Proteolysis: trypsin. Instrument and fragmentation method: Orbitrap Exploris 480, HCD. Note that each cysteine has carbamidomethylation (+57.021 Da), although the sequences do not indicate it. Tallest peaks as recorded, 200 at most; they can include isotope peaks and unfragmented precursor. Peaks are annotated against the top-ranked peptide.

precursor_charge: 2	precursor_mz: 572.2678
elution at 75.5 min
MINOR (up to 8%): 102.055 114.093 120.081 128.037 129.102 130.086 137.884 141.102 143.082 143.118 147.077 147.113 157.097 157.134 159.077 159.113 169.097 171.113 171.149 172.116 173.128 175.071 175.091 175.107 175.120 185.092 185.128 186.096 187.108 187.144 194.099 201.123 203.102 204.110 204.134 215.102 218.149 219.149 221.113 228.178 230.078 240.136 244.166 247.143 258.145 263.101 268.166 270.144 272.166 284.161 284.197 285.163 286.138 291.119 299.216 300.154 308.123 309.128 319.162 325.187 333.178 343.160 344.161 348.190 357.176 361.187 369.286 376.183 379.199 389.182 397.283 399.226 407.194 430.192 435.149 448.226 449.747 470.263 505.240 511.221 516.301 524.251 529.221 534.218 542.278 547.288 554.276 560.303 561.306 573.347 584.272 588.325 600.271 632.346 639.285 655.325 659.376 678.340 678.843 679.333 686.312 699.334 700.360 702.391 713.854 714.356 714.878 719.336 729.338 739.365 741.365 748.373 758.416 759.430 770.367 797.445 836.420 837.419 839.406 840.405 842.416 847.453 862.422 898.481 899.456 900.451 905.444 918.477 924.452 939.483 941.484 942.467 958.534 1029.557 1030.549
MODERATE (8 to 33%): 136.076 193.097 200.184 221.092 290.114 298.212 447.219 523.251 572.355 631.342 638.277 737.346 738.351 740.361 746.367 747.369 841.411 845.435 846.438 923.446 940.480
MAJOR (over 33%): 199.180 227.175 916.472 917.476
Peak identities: 147.113 y1 +K; 204.134 y2 +G; 319.162 y3 +N(deam); 376.183 y4 +G; 523.251 y5 +F; 638.277 y6 +D; 737.346 y7 +V; 836.420 y8 +V; 923.446 y9 +S; 221.092 b2 +GY; 308.123 b3 +S; 407.194 b4 +V; 129.102 y1-H2O; 130.086 y1-NH3; 187.108 y2-NH3; 719.336 y7-H2O; 905.444 y9-H2O; 290.114 b3-H2O; 389.182 b4-H2O; 193.097 a2; 379.199 a4; 230.078 internal GN(deam)G; 435.149 internal DFGN(deam); 120.081 immonium F; 136.076 immonium Y; 194.099 a2 M+1; 291.119 b3-H2O M+1; 309.128 b3 M+1; 524.251 y5 M+1; 639.285 y6 M+1; 738.351 y7 M+1; 837.419 y8 M+1; 924.452 y9 M+1
Possible sequences:
1. GYSVVDFGN(deam)GK (prob. 0.99)
Molecular formula: C51H74N12O18; Share of listed intensity explained: 24%; Cleavages seen: 9 of 10; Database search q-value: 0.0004; Neutral mass: 1142.521 Da